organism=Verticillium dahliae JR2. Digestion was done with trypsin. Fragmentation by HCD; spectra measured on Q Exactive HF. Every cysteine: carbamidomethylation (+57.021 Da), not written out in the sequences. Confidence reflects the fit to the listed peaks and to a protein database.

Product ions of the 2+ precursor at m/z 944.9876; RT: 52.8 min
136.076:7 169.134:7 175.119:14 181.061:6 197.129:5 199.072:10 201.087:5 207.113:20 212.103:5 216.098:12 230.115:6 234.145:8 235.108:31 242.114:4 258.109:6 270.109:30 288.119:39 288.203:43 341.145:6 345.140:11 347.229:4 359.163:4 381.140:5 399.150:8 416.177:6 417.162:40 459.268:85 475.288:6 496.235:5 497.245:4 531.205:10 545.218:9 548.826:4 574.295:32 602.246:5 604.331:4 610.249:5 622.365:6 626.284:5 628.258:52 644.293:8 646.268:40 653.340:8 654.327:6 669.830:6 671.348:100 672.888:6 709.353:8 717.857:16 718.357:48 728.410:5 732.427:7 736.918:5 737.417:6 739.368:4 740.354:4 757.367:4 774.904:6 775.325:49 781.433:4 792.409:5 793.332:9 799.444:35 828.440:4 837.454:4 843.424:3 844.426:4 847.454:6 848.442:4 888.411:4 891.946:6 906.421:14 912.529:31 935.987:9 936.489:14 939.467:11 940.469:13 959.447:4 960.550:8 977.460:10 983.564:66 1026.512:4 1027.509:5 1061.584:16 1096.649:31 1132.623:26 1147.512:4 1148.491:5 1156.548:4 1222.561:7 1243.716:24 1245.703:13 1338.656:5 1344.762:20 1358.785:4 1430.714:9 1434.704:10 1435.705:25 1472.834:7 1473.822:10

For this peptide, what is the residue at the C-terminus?
Lysine (K).

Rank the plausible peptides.
TNEADLLATIDKEGALSK (prob. 0.90)

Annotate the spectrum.
199.072 -> b2-NH3, 216.098 -> b2, 234.145 -> y2, 345.140 -> b3, 347.229 -> y3, 399.150 -> b4-NH3, 416.177 -> b4, 475.288 -> y5, 531.205 -> b5, 604.331 -> y6, 626.284 -> b6-H2O, 644.293 -> b6, 728.410 -> y14-H2O++, 732.427 -> y7, 737.417 -> y14++, 739.368 -> b7-H2O, 740.354 -> b7-NH3, 757.367 -> b7, 828.440 -> b16++, 837.454 -> y16++, 847.454 -> y8, 935.987 -> prec-H2O++, 936.489 -> prec-NH3++, 960.550 -> y9, 1061.584 -> y10, 1132.623 -> y11, 1245.703 -> y12, 1358.785 -> y13, 1473.822 -> y14

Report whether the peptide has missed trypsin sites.
Yes, 1; the enzyme did not cut after K12.